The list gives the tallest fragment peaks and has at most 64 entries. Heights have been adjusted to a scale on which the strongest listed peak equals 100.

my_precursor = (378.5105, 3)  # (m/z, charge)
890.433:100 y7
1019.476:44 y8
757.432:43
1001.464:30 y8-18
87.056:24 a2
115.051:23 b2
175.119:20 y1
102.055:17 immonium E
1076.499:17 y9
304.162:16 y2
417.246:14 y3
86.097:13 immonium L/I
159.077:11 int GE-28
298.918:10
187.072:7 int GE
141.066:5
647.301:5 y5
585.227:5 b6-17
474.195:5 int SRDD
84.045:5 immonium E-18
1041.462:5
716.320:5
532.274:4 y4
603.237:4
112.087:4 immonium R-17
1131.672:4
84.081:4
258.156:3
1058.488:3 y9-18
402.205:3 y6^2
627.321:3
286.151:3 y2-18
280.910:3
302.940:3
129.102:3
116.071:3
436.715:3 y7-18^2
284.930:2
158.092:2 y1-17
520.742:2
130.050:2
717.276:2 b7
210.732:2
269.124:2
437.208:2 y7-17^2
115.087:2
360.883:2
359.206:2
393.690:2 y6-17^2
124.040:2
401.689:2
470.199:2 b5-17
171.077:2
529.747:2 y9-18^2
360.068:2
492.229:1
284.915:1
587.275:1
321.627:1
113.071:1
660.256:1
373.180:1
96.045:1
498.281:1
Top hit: GGESRDDIER (very strong, 99%)
Error: -1.1 ppm
Matched intensity: 75%
Bonds covered: 9 of 9
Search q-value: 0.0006
Neutral mass: 1132.510 Da

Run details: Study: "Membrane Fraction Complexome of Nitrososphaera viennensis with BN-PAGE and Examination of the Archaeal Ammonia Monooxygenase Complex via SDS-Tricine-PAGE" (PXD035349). The sample was sourced from Nitrososphaera viennensis EN76. Membrane fractions were isolated by ultracentrifugation, solubilised with DDM and separated by 3-12% BN-PAGE or 15% SDS-Tricine-PAGE. Gel bands were reduced, alkylated and digested with trypsin, chymotrypsin or GluC, then desalted on C18 StageTips. Analysis by nanoLC-MS/MS on a Q Exactive HF-X with HCD. The protein sample was treated with trypsin for digestion. Fragment m/z values are singly charged equivalents where a charge could be assigned, and as recorded otherwise.